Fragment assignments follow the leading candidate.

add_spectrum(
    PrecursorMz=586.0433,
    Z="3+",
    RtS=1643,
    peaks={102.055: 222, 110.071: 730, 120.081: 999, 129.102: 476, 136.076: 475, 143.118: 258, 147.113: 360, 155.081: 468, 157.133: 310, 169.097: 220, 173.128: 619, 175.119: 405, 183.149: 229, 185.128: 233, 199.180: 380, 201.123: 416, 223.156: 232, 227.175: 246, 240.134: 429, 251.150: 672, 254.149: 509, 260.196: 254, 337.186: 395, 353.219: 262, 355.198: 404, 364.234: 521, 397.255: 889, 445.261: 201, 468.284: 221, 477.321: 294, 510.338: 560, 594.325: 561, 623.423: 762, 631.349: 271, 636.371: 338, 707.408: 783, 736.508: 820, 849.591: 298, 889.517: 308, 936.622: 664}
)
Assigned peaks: 147.11 -> y1 | 260.20 -> y2 | 397.26 -> y3 | 510.34 -> y4 | 623.42 -> y5 | 736.51 -> y6 | 849.59 -> y7 | 936.62 -> y8 | 468.28 -> b5 | 636.37 -> b7 | 707.41 -> b8 | 129.10 -> y1-H2O | 889.52 -> b10-H2O | 183.15 -> a2 | 155.08 -> PG internal | 157.13 -> AI-CO internal | 169.10 -> PA internal | 173.13 -> VT-CO internal | 185.13 -> AI internal | 199.18 -> LL-CO internal | 201.12 -> VT internal | 223.16 -> IH-CO internal | 227.18 -> LL internal | 240.13 -> PAA internal | 251.15 -> IH internal | 254.15 -> PGV internal | 353.22 -> PAAI internal | 355.20 -> PGVT internal | 364.23 -> LIH internal | 477.32 -> LLIH internal | 110.07 -> Imm-H
Candidates, best first:
1) IPGVTPAAISLLLIHLK (fairly high, 90%)
Monoisotopic mass: 1755.1022 Da
Error: +3.3 ppm
Explained intensity: 79%
Cleavages seen: 11 of 16
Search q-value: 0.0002
Neutral mass: 1755.108 Da
Residues the ladder does not order: I1-T5, P6-A7

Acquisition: Protease for the digest: trypsin. Tandem mass spectra were obtained on Q Exactive HF by means of HCD fragmentation.